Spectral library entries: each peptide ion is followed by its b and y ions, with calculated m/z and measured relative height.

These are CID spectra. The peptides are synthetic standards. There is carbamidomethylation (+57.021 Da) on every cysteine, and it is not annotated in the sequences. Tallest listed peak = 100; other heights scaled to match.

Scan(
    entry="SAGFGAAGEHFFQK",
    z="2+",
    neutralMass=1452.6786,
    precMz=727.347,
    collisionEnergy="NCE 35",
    peaks=[
    (1366.654,1,"y13"),
    (1307.580,31,"b13"),
    (1295.617,4,"y12"),
    (1238.595,2,"y11"),
    (1179.522,21,"b12"),
    (1091.527,71,"y10"),
    (1034.505,30,"y9"),
    (1032.453,32,"b11"),
    (963.468,94,"y8"),
    (892.431,98,"y7"),
    (885.385,25,"b10"),
    (835.410,15,"y6"),
    (748.326,7,"b9"),
    (706.367,41,"y5"),
    (683.831,13,"y13^2"),
    (654.294,7,"b13^2"),
    (648.312,100,"y12^2"),
    (619.801,51,"y11^2"),
    (590.265,2,"b12^2"),
    (569.308,31,"y4"),
    (562.262,7,"b7"),
    (546.267,40,"y10^2"),
    (517.756,9,"y9^2"),
    (491.225,6,"b6"),
    (482.238,3,"y8^2"),
    (446.719,3,"y7^2"),
    (443.196,1,"b10^2"),
    (422.240,18,"y3"),
    (420.188,4,"b5"),
    (363.166,7,"b4"),
    (275.171,3,"y2"),
    (216.098,1,"b3")
]
)

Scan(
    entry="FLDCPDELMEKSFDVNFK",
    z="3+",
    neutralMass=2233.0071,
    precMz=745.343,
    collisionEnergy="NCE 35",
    peaks=[
    (1727.729,1,"b14"),
    (1486.725,1,"y12"),
    (1378.602,1,"b11"),
    (1357.682,1,"y11"),
    (1250.507,1,"b10"),
    (1244.598,1,"y10"),
    (1121.464,1,"b9"),
    (1113.557,1,"y9"),
    (1044.458,6,"b17^2"),
    (1043.977,6,"y17^2"),
    (990.424,1,"b8"),
    (987.435,100,"y16^2"),
    (984.515,1,"y8"),
    (929.921,21,"y15^2"),
    (877.340,2,"b7"),
    (864.368,3,"b14^2"),
    (856.420,3,"y7"),
    (849.906,29,"y14^2"),
    (806.855,1,"b13^2"),
    (801.379,2,"y13^2"),
    (769.388,1,"y6"),
    (733.321,3,"b12^2"),
    (679.345,2,"y11^2"),
    (633.270,1,"b5"),
    (622.803,2,"y10^2"),
    (622.320,4,"y5"),
    (557.282,1,"y9^2"),
    (536.217,3,"b4"),
    (507.293,4,"y4"),
    (492.761,1,"y8^2"),
    (408.224,1,"y3"),
    (385.198,1,"y6^2"),
    (376.187,5,"b3"),
    (294.181,1,"y2"),
    (261.160,6,"b2")
]
)

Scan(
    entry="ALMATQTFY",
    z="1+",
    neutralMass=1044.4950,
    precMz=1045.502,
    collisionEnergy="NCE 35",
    peaks=[
    (974.465,1,"y8"),
    (864.428,100,"b8"),
    (861.381,14,"y7"),
    (730.341,6,"y6"),
    (717.360,56,"b7"),
    (659.304,10,"y5"),
    (616.312,22,"b6"),
    (558.256,10,"y4"),
    (488.254,10,"b5"),
    (430.197,2,"y3"),
    (387.206,4,"b4"),
    (329.150,1,"y2"),
    (316.169,1,"b3")
]
)

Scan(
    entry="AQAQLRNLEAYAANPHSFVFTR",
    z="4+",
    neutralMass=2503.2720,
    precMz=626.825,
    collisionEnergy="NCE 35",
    peaks=[
    (1175.596,1,"y10"),
    (1095.591,3,"b10"),
    (1053.548,1,"y18^2"),
    (1041.529,1,"b19^2"),
    (1024.553,3,"b9"),
    (997.006,1,"y17^2"),
    (990.516,5,"y8"),
    (918.955,1,"y16^2"),
    (895.511,4,"b8"),
    (893.463,3,"y7"),
    (874.945,1,"b16^2"),
    (861.934,3,"y15^2"),
    (811.752,1,"y21^3"),
    (806.416,5,"b15^2"),
    (805.392,34,"y14^2"),
    (782.427,4,"b7"),
    (777.394,1,"b21^3"),
    (769.066,100,"y20^3"),
    (757.889,5,"b14^2"),
    (756.404,5,"y6"),
    (745.387,30,"y19^3"),
    (740.870,68,"y13^2"),
    (705.352,45,"y12^2"),
    (702.701,15,"y18^3"),
    (700.868,2,"b13^2"),
    (694.689,3,"b19^3"),
    (669.372,2,"y5"),
    (668.384,2,"b6"),
    (665.349,16,"b12^2"),
    (665.006,1,"y17^3"),
    (661.666,1,"b18^3"),
    (623.820,1,"y11^2"),
    (612.972,5,"y16^3"),
    (612.643,5,"b17^3"),
    (588.301,22,"y10^2"),
    (583.632,5,"b16^3"),
    (574.958,5,"y15^3"),
    (552.783,7,"y9^2"),
    (548.299,21,"b10^2"),
    (537.263,1,"y14^3"),
    (522.303,3,"y4"),
    (512.780,32,"b9^2"),
    (512.283,3,"b5"),
    (495.761,13,"y8^2"),
    (494.249,5,"y13^3"),
    (470.570,6,"y12^3"),
    (448.259,15,"b8^2"),
    (447.235,5,"y7^2"),
    (423.235,1,"y3"),
    (416.216,1,"y11^3"),
    (399.199,3,"b4"),
    (378.706,1,"y6^2"),
    (335.190,1,"y5^2"),
    (334.696,1,"b6^2"),
    (298.492,1,"y7^3"),
    (276.167,1,"y2"),
    (271.140,2,"b3"),
    (212.121,1,"y3^2"),
    (200.103,5,"b2"),
    (175.119,1,"y1")
]
)

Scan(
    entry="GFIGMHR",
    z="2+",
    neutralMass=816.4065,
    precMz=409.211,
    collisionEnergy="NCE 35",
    peaks=[
    (760.392,1,"y6"),
    (643.302,7,"b6"),
    (613.324,40,"y5"),
    (506.243,5,"b5"),
    (500.240,95,"y4"),
    (443.218,14,"y3"),
    (380.700,24,"y6^2"),
    (375.203,15,"b4"),
    (322.155,3,"b6^2"),
    (318.181,10,"b3"),
    (312.178,12,"y2"),
    (307.166,68,"y5^2"),
    (250.624,2,"y4^2"),
    (205.097,18,"b2"),
    (175.119,100,"y1")
]
)

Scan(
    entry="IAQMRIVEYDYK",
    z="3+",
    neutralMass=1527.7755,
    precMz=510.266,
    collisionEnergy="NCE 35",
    peaks=[
    (1104.587,1,"b9"),
    (941.524,2,"b8"),
    (929.461,1,"y7"),
    (816.377,3,"y6"),
    (812.481,4,"b7"),
    (717.309,11,"y5"),
    (713.413,5,"b6"),
    (708.353,35,"y11^2"),
    (672.834,100,"y10^2"),
    (610.311,21,"b10^2"),
    (608.805,20,"y9^2"),
    (600.329,3,"b5"),
    (588.266,5,"y4"),
    (552.797,2,"b9^2"),
    (543.285,3,"y8^2"),
    (471.265,6,"b8^2"),
    (465.234,2,"y7^2"),
    (444.228,2,"b4"),
    (425.203,2,"y3"),
    (406.744,5,"b7^2"),
    (359.158,1,"y5^2"),
    (357.210,3,"b6^2"),
    (313.187,3,"b3"),
    (310.176,24,"y2"),
    (300.668,1,"b5^2"),
    (294.637,1,"y4^2"),
    (213.105,1,"y3^2"),
    (185.128,10,"b2"),
    (147.113,1,"y1")
]
)

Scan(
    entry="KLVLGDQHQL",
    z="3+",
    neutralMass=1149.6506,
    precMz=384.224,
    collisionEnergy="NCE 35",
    peaks=[
    (891.505,1,"b8"),
    (810.410,1,"y7"),
    (754.446,1,"b7"),
    (697.326,4,"y6"),
    (640.305,3,"y5"),
    (626.387,6,"b6"),
    (525.278,20,"y4"),
    (511.360,45,"b5"),
    (510.285,100,"b9^2"),
    (455.243,17,"y8^2"),
    (454.339,34,"b4"),
    (446.256,6,"b8^2"),
    (405.709,10,"y7^2"),
    (397.219,16,"y3"),
    (349.167,24,"y6^2"),
    (341.255,32,"b3"),
    (320.656,18,"y5^2"),
    (313.697,19,"b6^2"),
    (263.143,10,"y4^2"),
    (260.160,1,"y2"),
    (256.184,9,"b5^2"),
    (242.186,6,"b2"),
    (227.673,5,"b4^2"),
    (199.113,1,"y3^2"),
    (171.131,1,"b3^2"),
    (132.102,5,"y1")
]
)

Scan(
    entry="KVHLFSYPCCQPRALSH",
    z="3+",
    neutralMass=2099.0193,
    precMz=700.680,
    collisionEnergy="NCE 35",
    peaks=[
    (1735.804,1,"y14"),
    (1622.720,1,"y13"),
    (1475.652,1,"y12"),
    (1420.650,1,"b11"),
    (1388.620,1,"y11"),
    (1292.591,1,"b10"),
    (1225.557,9,"y10"),
    (1132.561,1,"b9"),
    (1128.504,4,"y9"),
    (986.469,9,"y16^2"),
    (972.982,67,"b16^2"),
    (968.473,8,"y8"),
    (936.935,37,"y15^2"),
    (929.466,30,"b15^2"),
    (875.477,12,"b7"),
    (872.924,3,"b14^2"),
    (868.406,48,"y14^2"),
    (837.406,3,"b13^2"),
    (811.864,75,"y13^2"),
    (808.442,5,"y7"),
    (759.355,1,"b12^2"),
    (738.330,22,"y12^2"),
    (712.414,3,"b6"),
    (710.829,1,"b11^2"),
    (694.814,2,"y11^2"),
    (680.384,19,"y6"),
    (625.382,100,"b5"),
    (613.282,66,"y10^2"),
    (583.331,1,"y5"),
    (566.784,2,"b9^2"),
    (564.755,4,"y9^2"),
    (486.769,1,"b8^2"),
    (484.740,1,"y8^2"),
    (478.314,11,"b4"),
    (438.242,1,"b7^2"),
    (427.230,1,"y4"),
    (404.725,1,"y7^2"),
    (365.230,5,"b3"),
    (356.711,1,"b6^2"),
    (356.193,1,"y3"),
    (340.696,3,"y6^2"),
    (313.195,1,"b5^2"),
    (292.169,1,"y5^2"),
    (243.109,5,"y2"),
    (239.660,1,"b4^2"),
    (228.171,1,"b2"),
    (214.119,1,"y4^2")
]
)

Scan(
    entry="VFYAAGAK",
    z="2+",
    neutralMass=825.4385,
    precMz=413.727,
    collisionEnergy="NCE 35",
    peaks=[
    (727.377,32,"y7"),
    (680.340,2,"b7"),
    (609.303,1,"b6"),
    (580.309,87,"y6"),
    (552.282,3,"b5"),
    (481.245,4,"b4"),
    (417.246,11,"y5"),
    (410.207,1,"b3"),
    (364.192,5,"y7^2"),
    (346.208,9,"y4"),
    (290.658,2,"y6^2"),
    (275.171,5,"y3"),
    (247.144,100,"b2"),
    (173.608,1,"y4^2"),
    (147.113,1,"y1")
]
)

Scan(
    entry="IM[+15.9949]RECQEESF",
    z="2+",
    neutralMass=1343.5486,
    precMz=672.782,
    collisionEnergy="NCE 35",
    peaks=[
    (1231.472,1,"y9"),
    (1179.477,3,"b9"),
    (1092.445,39,"b8"),
    (1084.436,9,"y8"),
    (963.402,25,"b7"),
    (928.335,3,"y7"),
    (834.360,20,"b6"),
    (799.293,5,"y6"),
    (706.301,9,"b5"),
    (639.262,4,"y5"),
    (616.240,4,"y9^2"),
    (590.242,100,"b9^2"),
    (546.726,49,"b8^2"),
    (511.203,6,"y4"),
    (482.205,7,"b7^2"),
    (417.228,8,"b3"),
    (382.161,4,"y3"),
    (353.654,1,"b5^2"),
    (261.127,2,"b2"),
    (253.118,18,"y2")
]
)

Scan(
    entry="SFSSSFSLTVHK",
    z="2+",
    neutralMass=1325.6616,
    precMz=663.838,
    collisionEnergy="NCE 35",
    peaks=[
    (1239.637,2,"y11"),
    (1180.563,26,"b11"),
    (1092.568,68,"y10"),
    (1043.504,2,"b10"),
    (1005.536,34,"y9"),
    (944.436,3,"b9"),
    (918.504,40,"y8"),
    (843.388,4,"b8"),
    (831.472,46,"y7"),
    (730.304,3,"b7"),
    (684.404,52,"y6"),
    (643.272,6,"b6"),
    (620.322,15,"y11^2"),
    (597.372,22,"y5"),
    (546.788,100,"y10^2"),
    (503.272,16,"y9^2"),
    (496.204,4,"b5"),
    (484.288,36,"y4"),
    (459.756,17,"y8^2"),
    (416.240,3,"y7^2"),
    (409.172,4,"b4"),
    (383.240,9,"y3"),
    (322.140,9,"b3"),
    (284.172,13,"y2"),
    (235.108,14,"b2")
]
)

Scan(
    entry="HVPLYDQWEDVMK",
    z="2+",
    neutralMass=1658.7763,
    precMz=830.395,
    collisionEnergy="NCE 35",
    peaks=[
    (1522.725,1,"y12"),
    (1513.678,1,"b12"),
    (1423.656,100,"y11"),
    (1382.638,2,"b11"),
    (1326.604,1,"y10"),
    (1283.569,2,"b10"),
    (1213.519,3,"y9"),
    (1168.542,1,"b9"),
    (1050.456,2,"y8"),
    (1039.500,1,"b8"),
    (935.429,4,"y7"),
    (853.420,1,"b7"),
    (807.371,2,"y6"),
    (761.866,5,"y12^2"),
    (757.343,1,"b12^2"),
    (725.362,3,"b6"),
    (712.332,13,"y11^2"),
    (691.822,3,"b11^2"),
    (642.288,1,"b10^2"),
    (621.291,1,"y5"),
    (610.335,1,"b5"),
    (607.263,1,"y9^2"),
    (584.775,1,"b9^2"),
    (525.732,1,"y8^2"),
    (520.253,1,"b8^2"),
    (492.249,1,"y4"),
    (468.218,1,"y7^2"),
    (447.271,1,"b4"),
    (427.214,1,"b7^2"),
    (404.189,1,"y6^2"),
    (377.222,1,"y3"),
    (363.184,1,"b6^2"),
    (278.153,1,"y2"),
    (237.135,5,"b2")
]
)

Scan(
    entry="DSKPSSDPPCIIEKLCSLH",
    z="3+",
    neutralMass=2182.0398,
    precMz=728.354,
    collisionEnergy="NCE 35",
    peaks=[
    (1668.808,1,"y14"),
    (1667.831,1,"b15"),
    (1581.776,1,"y13"),
    (1554.747,1,"b14"),
    (1466.749,4,"y12"),
    (1426.652,1,"b13"),
    (1369.697,1,"y11"),
    (1297.609,1,"b12"),
    (1272.644,1,"y10"),
    (1184.525,2,"b11"),
    (1112.613,3,"y9"),
    (1071.441,2,"b10"),
    (1034.514,1,"y18^2"),
    (1014.492,12,"b18^2"),
    (999.529,7,"y8"),
    (990.998,1,"y17^2"),
    (957.950,2,"b17^2"),
    (926.950,100,"y16^2"),
    (914.434,8,"b16^2"),
    (911.411,2,"b9"),
    (886.445,7,"y7"),
    (878.424,5,"y15^2"),
    (834.908,5,"y14^2"),
    (834.419,5,"b15^2"),
    (814.358,1,"b8"),
    (791.392,3,"y13^2"),
    (757.403,5,"y6"),
    (733.878,62,"y12^2"),
    (717.305,31,"b7"),
    (685.352,13,"y11^2"),
    (649.308,2,"b12^2"),
    (636.826,3,"y10^2"),
    (629.308,7,"y5"),
    (602.278,7,"b6"),
    (592.766,2,"b11^2"),
    (556.810,2,"y9^2"),
    (536.224,2,"b10^2"),
    (516.224,5,"y4"),
    (515.246,3,"b5"),
    (500.268,2,"y8^2"),
    (456.209,1,"b9^2"),
    (428.214,1,"b4"),
    (407.682,1,"b8^2"),
    (379.205,2,"y6^2"),
    (359.156,1,"b7^2"),
    (356.193,2,"y3"),
    (331.161,2,"b3"),
    (315.157,1,"y5^2"),
    (269.161,1,"y2"),
    (258.127,1,"b5^2"),
    (203.066,1,"b2")
]
)

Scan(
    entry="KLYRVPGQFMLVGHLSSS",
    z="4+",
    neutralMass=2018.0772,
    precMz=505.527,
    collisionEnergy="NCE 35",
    peaks=[
    (1089.620,1,"b9"),
    (957.525,1,"b17^2"),
    (942.552,1,"b8"),
    (930.471,1,"y9"),
    (914.009,1,"b16^2"),
    (889.456,1,"y16^2"),
    (870.493,1,"b15^2"),
    (814.493,1,"b7"),
    (799.431,16,"y8"),
    (757.472,1,"b6"),
    (745.421,1,"b13^2"),
    (729.874,3,"y14^2"),
    (716.910,2,"b12^2"),
    (686.347,33,"y7"),
    (680.340,1,"y13^2"),
    (667.376,83,"b11^2"),
    (660.419,1,"b5"),
    (631.001,6,"y17^3"),
    (610.834,100,"b10^2"),
    (609.675,80,"b16^3"),
    (603.303,3,"y11^2"),
    (587.278,32,"y6"),
    (580.664,9,"b15^3"),
    (561.351,1,"b4"),
    (545.314,58,"b9^2"),
    (542.969,6,"b14^3"),
    (539.273,2,"y10^2"),
    (530.257,1,"y5"),
    (478.276,27,"b12^3"),
    (465.739,3,"y9^2"),
    (445.253,31,"b11^3"),
    (407.750,13,"b7^2"),
    (407.558,13,"b10^3"),
    (405.250,2,"b3"),
    (400.219,12,"y8^2"),
    (393.198,3,"y4"),
    (379.240,2,"b6^2"),
    (363.878,3,"b9^3"),
    (343.677,16,"y7^2"),
    (330.713,1,"b5^2"),
    (294.143,2,"y6^2"),
    (281.179,1,"b4^2"),
    (280.114,1,"y3"),
    (272.169,1,"b7^3"),
    (265.632,1,"y5^2"),
    (253.162,1,"b6^3"),
    (242.186,1,"b2"),
    (203.128,1,"b3^2"),
    (193.082,4,"y2"),
    (187.788,1,"b4^3")
]
)